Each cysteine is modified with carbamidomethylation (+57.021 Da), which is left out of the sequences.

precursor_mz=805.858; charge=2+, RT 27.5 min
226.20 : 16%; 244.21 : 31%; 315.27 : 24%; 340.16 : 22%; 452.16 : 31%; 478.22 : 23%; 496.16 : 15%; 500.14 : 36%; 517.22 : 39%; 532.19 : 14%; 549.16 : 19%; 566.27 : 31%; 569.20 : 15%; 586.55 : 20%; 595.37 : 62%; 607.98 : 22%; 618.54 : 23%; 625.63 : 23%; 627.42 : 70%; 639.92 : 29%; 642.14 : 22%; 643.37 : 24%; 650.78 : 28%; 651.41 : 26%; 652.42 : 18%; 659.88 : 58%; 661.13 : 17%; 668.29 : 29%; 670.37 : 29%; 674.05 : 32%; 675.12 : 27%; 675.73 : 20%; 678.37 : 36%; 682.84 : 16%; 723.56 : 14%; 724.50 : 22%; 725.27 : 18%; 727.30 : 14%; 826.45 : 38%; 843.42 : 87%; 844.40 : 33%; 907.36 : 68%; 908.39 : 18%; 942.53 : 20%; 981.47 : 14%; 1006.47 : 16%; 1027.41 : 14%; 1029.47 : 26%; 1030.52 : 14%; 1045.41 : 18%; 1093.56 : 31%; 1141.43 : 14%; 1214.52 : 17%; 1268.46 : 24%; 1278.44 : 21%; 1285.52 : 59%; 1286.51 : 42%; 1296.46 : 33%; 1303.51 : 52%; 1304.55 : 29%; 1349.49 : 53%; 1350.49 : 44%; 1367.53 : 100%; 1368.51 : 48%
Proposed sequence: EVECSVM(ox)GHNHAPK [confident]
Modifications: oxidation on M7
Calculated monoisotopic mass: 1609.6977 Da
Source protein: D-alanine--D-alanine ligase (ddl, Q6MQ94)
Neutral mass: 1609.701 Da
Residues whose order the peaks leave open: E1-E3, M7-H9, P13-K14
Ions assigned: 244.21 = y2 +PK | 315.27 = y3 +A | 452.16 = y4 +H | 566.27 = y5 +N | 907.36 = y8 +M(ox)GH | 1006.47 = y9 +V | 1093.56 = y10 +S | 627.42 = y11(2+) +C | 1045.41 = b9 | 1296.46 = b11 +NH | 1367.53 = b12 +A | 226.20 = y2-H2O | 549.16 = y5-NH3 | 340.16 = b3-H2O | 500.14 = b4-H2O | 1027.41 = b9-H2O | 1141.43 = b10-H2O | 1278.44 = b11-H2O | 1349.49 = b12-H2O | 1268.46 = a11 | 1350.49 = b12-H2O isotope | 1368.51 = b12 isotope

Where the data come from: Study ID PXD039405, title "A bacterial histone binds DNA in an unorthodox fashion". The study tests whether the histone-fold protein Bd0055 is an abundant chromatin component in the predatory bacterium Bdellovibrio bacteriovorus. Label-free proteomics was done on whole cell extracts of attack-phase cells and on sucrose-gradient fractions (soluble top fraction versus nucleoid fraction) to measure protein abundance and nucleoid enrichment. This deposit holds whole cell extract runs and top-fraction runs, each in duplicate. Sample conditions: organism: Bdellovibrio bacteriovorus; material: cells; extract: sucrose gradient top fraction (soluble cytosolic proteins); method: LTQ Orbitrap Velos, CID, 120 min stepped gradient. The peptides result from digestion with trypsin. The peptide ions were fragmented by CID. Low-resolution MS/MS; allow 0.5 m/z on fragment masses.